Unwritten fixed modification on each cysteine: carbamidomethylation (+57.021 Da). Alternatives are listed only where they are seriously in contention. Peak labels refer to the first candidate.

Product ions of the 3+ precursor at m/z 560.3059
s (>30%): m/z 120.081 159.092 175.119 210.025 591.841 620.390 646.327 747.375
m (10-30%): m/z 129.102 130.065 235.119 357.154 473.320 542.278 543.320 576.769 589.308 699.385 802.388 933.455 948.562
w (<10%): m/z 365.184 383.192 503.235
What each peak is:
mz,ion
120.08,imm(F)
175.12,y1
365.18,b4-H2O
383.19,b4
473.32,y4
543.32,y9^2+
591.84,y10^2+
620.39,y5
699.39,y12^2+
948.56,y8
Proposed peptide: [-17.0265]-QAVTNPHNTLFAVKR
Posterior probability: 0.99
Chemical formula: C75H119N23O21; Mass error: +0.5 ppm; Share of listed intensity explained: 34%; Bond coverage: 8 of 14; Protein: Chaperone protein DnaK (dnaK, Q88DU2); Protein positions: 57-71; Protein's organism: Pseudomonas putida; Neutral mass: 1677.896 Da

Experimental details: Sample: Pseudomonas putida KT2440. Experimental condition: strain: PaW85 (KT2440 isogenic); material: whole cells; genotype: truA deletion; medium: M9 glucose + casamino acids; time: mid-log phase. Protease: trypsin. Acquisition instrument: LTQ Orbitrap XL.